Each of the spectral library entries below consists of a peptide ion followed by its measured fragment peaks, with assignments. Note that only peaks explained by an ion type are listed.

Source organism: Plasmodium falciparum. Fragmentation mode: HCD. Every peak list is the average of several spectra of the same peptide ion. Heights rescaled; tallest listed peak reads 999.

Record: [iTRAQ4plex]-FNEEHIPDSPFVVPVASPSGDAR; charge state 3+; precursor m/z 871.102
  145.109	59 whole tag
  169.134	128 VP-CO internal
  175.119	98 y1+
  185.092	36 SP internal
  197.129	89 VP internal
  213.087	50 PD internal
  217.133	38 PF-CO internal
  245.129	87 PF internal
  246.156	329 y2+
  268.166	45 PVA internal
  272.125	23 SPS internal
  282.109	66 PDS-H2O internal
  292.179	26 b1+
  300.120	116 PDS internal
  332.161	42 SPF internal
  344.198	76 PFV internal
  355.198	34 PVAS internal
  357.142	30 PSGD internal
  397.173	61 PDSP internal
  401.186	128 b5++
  457.728	61 b6++
  478.744	76 y10++
  535.265	60 b3+
  544.240	76 PDSPF internal
  563.768	48 b8++
  585.265	36 y6-NH3+
  598.279	91 b9-H2O++
  602.289	116 y6+
  607.285	98 b9++
  643.310	57 PDSPFV internal
  646.803	56 b10-H2O++
  655.811	98 b10++
  664.307	203 b4+
  689.322	109 y7+
  729.346	315 b11++
  760.360	205 y8+
  773.369	73 a5+
  778.880	168 b12++
  801.366	458 b5+
  828.412	76 b13++
  859.429	75 y9+
  914.451	404 b6+
  938.468	23 y10-H2O+
  956.481	999 y10+
  1055.550	127 y11+
  1126.535	33 b8+
  1154.621	43 y12+
  1213.563	22 b9+
Reliability: firm, 99%

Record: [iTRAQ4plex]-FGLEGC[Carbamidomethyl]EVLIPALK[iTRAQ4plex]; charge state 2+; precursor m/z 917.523
  145.108	96 whole tag
  291.215	343 y1+
  292.177	36 b1+
  349.199	26 b2+
  404.300	203 y2+
  434.289	175 a3+
  462.283	120 b3+
  475.336	70 y3+
  563.329	36 a4+
  572.389	999 y4+
  591.327	180 b4+
  648.346	53 b5+
  685.474	92 y5+
  780.379	39 a6+
  798.555	31 y6+
  808.382	50 b6+
  937.422	122 b7+
  1036.490	69 b8+
  1149.567	22 b9+
Reliability: firm, 99%

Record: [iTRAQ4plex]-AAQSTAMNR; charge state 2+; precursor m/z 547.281
  145.106	131 whole tag
  415.241	306 b3+
  484.261	214 b4-H2O+
  491.238	150 y4+
  502.276	138 b4+
  538.276	252 precursor-H2O++
  538.769	359 precursor-NH3++
  585.313	171 b5-H2O+
  592.287	242 y5+
  656.347	214 b6-H2O+
  674.356	206 b6+
  679.318	844 y6+
  805.401	137 b7+
  807.377	334 y7+
  878.414	999 y8+
Reliability: firm, 99%

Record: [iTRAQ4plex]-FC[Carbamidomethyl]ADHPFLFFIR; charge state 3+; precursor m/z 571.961
  110.071	106 Imm-H
  145.107	109 whole tag
  175.119	72 y1+
  388.169	81 b5++
  435.271	104 y3+
  452.209	61 b2+
  510.230	59 b7++
  523.245	120 b3+
  566.772	58 b8++
  582.340	417 y4+
  638.273	999 b4+
  695.424	584 y5+
  747.336	113 a5+
  757.321	64 b5-H2O+
  775.332	146 b5+
  842.492	353 y6+
  939.544	257 y7+
Reliability: firm, 99%

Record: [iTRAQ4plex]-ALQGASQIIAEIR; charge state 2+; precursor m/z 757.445
  145.108	501 whole tag
  175.119	558 y1+
  188.151	328 a1+
  216.146	562 b1+
  288.204	598 y2+
  301.235	99 a2+
  329.232	353 b2+
  429.294	175 a3+
  457.291	418 b3+
  488.283	167 y4+
  514.312	227 b4+
  585.350	221 b5+
  714.453	139 y6+
  748.933	271 precursor-NH3++
  782.429	105 b7-H2O+
  800.441	188 b7+
  913.526	283 b8+
  929.544	337 y8+
  1000.581	203 y9+
  1057.602	999 y10+
  1168.637	197 y11-NH3+
  1185.661	542 y11+
  1298.745	479 y12+
Reliability: firm, 99%